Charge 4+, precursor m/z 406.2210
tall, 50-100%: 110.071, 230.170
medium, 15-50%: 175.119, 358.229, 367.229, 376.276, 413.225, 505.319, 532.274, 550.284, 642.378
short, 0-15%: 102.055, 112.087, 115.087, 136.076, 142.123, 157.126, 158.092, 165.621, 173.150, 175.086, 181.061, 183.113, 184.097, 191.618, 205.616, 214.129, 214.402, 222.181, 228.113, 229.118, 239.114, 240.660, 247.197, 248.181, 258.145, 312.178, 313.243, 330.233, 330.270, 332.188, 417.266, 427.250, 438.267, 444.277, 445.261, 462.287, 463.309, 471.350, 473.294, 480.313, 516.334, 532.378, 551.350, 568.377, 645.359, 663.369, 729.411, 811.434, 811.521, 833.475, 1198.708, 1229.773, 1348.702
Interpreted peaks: 175.119 y1, 312.178 y2, 413.225 y3, 550.284 y4, 184.097 y4 3+, 663.369 y5, 332.188 y5 2+, 833.475 y7, 358.229 b1, 445.261 b2, 158.092 y1-NH3, 532.274 y4-H2O, 645.359 y5-H2O, 427.250 b2-H2O, 330.233 a1, 417.266 a2, 811.434 prec 2+, 258.145 internal SGL, 102.055 imm(E), 110.071 imm(H), 112.087 imm(R-NH3), 230.170 tag ion
Best hit: (tmt)-QSQESGLLHTHR
ID confidence: very high, 99%
Close rivals: none
Molecular formula: C65[13C]4H113N22[15N]O22; Theoretical neutral mass: 1620.8535 Da; Explained intensity: 55%; Bonds covered: 8 of 11; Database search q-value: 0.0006; Source protein: Transcription factor AP-2-alpha (TFAP2A, P05549); Species: Homo sapiens

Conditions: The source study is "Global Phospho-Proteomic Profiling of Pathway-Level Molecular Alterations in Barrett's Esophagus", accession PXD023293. Species of origin: Homo sapiens. Proteins were subjected to digestion with trypsin. Spectra from Q Exactive HF-X. These are deconvoluted peaks, so an ion of higher charge, the precursor included, can appear at its 1+ m/z.